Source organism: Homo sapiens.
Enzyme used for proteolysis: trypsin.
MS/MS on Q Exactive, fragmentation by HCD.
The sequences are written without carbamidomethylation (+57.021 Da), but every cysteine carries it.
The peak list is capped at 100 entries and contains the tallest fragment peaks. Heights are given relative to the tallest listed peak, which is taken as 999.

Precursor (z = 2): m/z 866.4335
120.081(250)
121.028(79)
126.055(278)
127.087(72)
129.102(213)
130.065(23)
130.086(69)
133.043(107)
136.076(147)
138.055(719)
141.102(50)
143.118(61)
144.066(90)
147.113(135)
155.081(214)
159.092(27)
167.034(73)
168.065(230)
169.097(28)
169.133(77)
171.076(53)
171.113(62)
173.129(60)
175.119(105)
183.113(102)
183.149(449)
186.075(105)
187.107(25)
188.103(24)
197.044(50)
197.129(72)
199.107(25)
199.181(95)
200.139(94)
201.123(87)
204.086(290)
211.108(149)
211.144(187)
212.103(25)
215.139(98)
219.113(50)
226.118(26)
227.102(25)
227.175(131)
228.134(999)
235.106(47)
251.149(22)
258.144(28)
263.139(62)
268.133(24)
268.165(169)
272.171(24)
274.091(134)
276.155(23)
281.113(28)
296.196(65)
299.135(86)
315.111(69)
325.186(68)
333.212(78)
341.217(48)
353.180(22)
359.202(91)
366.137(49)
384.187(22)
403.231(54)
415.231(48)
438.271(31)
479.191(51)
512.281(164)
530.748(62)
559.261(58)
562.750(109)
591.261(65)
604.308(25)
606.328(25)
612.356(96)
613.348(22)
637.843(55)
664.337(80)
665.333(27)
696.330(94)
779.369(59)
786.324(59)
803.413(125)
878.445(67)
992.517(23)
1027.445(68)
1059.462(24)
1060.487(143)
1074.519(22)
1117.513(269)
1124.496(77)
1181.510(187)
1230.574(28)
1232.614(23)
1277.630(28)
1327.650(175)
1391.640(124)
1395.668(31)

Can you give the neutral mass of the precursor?
Result 1730.852 Da; calc: (m/z − 1.00728) × 2.

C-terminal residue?
Lysine, K.

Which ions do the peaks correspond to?
129.10 (y1-18), 130.09 (y1-17), 133.04 (imm. C(cam)), 147.11 (y1), 200.14 (a2), 211.11 (b2-17), 228.13 (b2), 268.17 (internal PIG), 315.11 (internal GPC), 325.19 (internal NIP), 333.21 (y3), 341.22 (b3), 438.27 (b4), 530.75 (y10-64^2), 559.26 (y11-64^2), 562.75 (y10^2), 591.26 (y11^2), 606.33 (y5), 696.33 (y13^2), 803.41 (y8-64), 1027.45 (y9), 1060.49 (y10-64), 1117.51 (y11-64), 1124.50 (y10), 1181.51 (y11), 1327.65 (y13-64), 1391.64 (y13)

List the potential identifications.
{"INIPIGPCGGM(+15.99)CLSVK": 0.99}

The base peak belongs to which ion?
The peak at m/z 228.134 belongs to b2, i.e. the first 2 residues (IN), charge 1+.

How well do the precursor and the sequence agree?
Against the calculated m/z of 866.4332, the error is +0.4 ppm.

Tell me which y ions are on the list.
y1, y3, y5, y9, y10, y11 and y13.

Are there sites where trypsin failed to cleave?
No missed cleavages.